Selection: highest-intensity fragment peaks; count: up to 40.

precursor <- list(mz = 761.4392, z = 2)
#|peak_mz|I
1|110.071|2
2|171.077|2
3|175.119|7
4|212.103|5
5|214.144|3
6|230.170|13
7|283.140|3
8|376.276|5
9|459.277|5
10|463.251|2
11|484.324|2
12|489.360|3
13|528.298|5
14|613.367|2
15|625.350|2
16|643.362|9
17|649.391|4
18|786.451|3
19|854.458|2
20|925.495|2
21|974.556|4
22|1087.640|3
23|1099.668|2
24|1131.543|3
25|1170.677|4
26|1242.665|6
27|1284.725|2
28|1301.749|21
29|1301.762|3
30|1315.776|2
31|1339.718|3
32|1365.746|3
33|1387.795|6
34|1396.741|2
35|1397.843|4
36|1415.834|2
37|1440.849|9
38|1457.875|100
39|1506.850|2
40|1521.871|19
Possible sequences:
#1 (+229.16)-EK(+229.16)EELM(+15.99)LR (90%)
Molecular formula: C60[13C]8H118N14[15N]2O20S | Error: +0.0 ppm | Share of listed intensity explained: 20% | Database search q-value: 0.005 | Source protein: Ezrin (EZR, P15311) | Precursor neutral mass: 1520.864 Da | Order taken from the database: E1-E4, M6-L7
Fragment matches:
| m/z | ion |
|---|---|
| 175.119 | y1 |
| 974.556 | b4 |
| 1087.640 | b5 |
| 484.324 | y4-CH4SO |
| 613.367 | y5-CH4SO |
| 1099.668 | y7-CH4SO |
| 1170.677 | b6-CH4SO |
| 1521.871 | precursor |
| 230.170 | intact tag |

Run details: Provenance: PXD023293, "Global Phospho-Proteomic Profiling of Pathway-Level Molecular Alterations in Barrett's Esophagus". The analysed material came from Homo sapiens. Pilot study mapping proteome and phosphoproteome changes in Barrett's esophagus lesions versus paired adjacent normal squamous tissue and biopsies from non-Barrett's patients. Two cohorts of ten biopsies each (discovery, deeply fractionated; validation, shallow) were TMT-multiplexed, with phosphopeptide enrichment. Sample details: material: esophageal biopsy; multiplexed: Barrett's esophagus, paired adjacent normal and non-Barrett's control biopsies. Digest: trypsin. Tandem mass spectra were obtained on Q Exactive HF-X. Peaks come from MaxQuant's processed lists, in which most multiply charged fragments are given as 1+.